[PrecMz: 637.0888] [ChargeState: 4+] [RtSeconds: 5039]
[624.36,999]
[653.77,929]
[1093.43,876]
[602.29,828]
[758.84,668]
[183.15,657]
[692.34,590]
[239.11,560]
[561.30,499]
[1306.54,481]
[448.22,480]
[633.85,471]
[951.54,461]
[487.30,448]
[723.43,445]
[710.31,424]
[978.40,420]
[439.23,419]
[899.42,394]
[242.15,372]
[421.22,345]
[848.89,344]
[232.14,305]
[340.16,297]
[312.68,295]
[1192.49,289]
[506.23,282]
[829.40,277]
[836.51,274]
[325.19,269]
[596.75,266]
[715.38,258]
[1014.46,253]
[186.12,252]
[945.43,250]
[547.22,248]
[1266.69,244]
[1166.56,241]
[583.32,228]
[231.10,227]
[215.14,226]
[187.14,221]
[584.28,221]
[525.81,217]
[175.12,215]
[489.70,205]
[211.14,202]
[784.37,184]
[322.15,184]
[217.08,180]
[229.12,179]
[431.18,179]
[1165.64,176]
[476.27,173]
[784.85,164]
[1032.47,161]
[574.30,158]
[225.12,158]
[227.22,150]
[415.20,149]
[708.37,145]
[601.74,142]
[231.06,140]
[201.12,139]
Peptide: LQVEHTVTEEITDVDLVHAQLR
Certainty: very strong
Mods: none
Monoisotopic mass: 2544.3184 Da
Error: +3.0 ppm
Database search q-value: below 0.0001
Precursor neutral mass: 2544.326 Da
Assigned peaks: 175.12 -> y1; 225.12 -> b2-NH3; 242.15 -> b2; 312.68 -> y5(2+); 431.18 -> int(TDVD); 439.23 -> int(HTVT); 476.27 -> y8(2+); 487.30 -> y4; 525.81 -> y9(2+); 583.32 -> y10(2+); 624.36 -> y5; 633.85 -> y11(2+); 708.37 -> b6; 723.43 -> y6; 836.51 -> y7; 951.54 -> y8; 1165.64 -> y10; 1166.56 -> b10; 1266.69 -> y11

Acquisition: Species sampled: Danio rerio. The enzyme used for digestion was trypsin. For these spectra the fragmentation method was HCD.